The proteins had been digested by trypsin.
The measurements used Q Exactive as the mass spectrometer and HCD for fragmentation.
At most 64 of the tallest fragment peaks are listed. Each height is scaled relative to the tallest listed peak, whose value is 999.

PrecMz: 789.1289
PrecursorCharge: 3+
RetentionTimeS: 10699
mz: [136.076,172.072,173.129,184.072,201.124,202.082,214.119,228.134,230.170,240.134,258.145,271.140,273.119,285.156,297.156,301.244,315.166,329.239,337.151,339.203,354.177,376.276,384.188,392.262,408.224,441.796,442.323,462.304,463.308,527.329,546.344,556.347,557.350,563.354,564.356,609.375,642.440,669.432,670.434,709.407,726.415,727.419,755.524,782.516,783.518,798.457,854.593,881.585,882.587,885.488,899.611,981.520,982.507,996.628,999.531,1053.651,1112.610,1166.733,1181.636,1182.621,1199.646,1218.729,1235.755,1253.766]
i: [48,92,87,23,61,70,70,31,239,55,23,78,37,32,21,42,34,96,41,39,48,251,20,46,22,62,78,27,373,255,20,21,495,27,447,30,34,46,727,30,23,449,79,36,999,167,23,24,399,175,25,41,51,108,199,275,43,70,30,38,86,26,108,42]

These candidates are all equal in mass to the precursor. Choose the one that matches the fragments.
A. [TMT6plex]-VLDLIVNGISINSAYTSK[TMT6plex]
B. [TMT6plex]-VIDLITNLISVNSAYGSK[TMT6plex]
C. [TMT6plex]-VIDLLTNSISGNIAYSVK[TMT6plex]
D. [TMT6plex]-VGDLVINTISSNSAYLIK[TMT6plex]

A.

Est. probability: 99%
Annotated peaks: 136.076 is Imm-Y, 172.072 is int. NG, 173.129 is int. IS-CO, 184.072 is int. NS-H2O, 201.124 is int. IS, 202.082 is int. NS, 214.119 is int. VN, 228.134 is int. IN, 230.170 is cleaved tag, 240.134 is int. GIS-H2O, 258.145 is int. GIS, 271.140 is int. VNG, 273.119 is int. NSA, 285.156 is int. NGI, 297.156 is int. SIN-H2O, 301.244 is a1, 315.166 is int. SIN, 329.239 is b1, 376.276 is y1, 442.323 is b2, 463.308 is y2, 546.344 is y3-H2O, 557.350 is b3, 564.356 is y3, 642.440 is a4, 670.434 is b4, 709.407 is y4-H2O, 727.419 is y4, 755.524 is a5, 783.518 is b5, 798.457 is y5, 854.593 is a6, 882.587 is b6, 885.488 is y6, 981.520 is y7-H2O, 982.507 is y7-NH3, 996.628 is b7, 999.531 is y7, 1053.651 is b8, 1112.610 is y8, 1166.733 is b9, 1181.636 is y9-H2O, 1182.621 is y9-NH3, 1199.646 is y9, 1235.755 is b10-H2O, 1253.766 is b10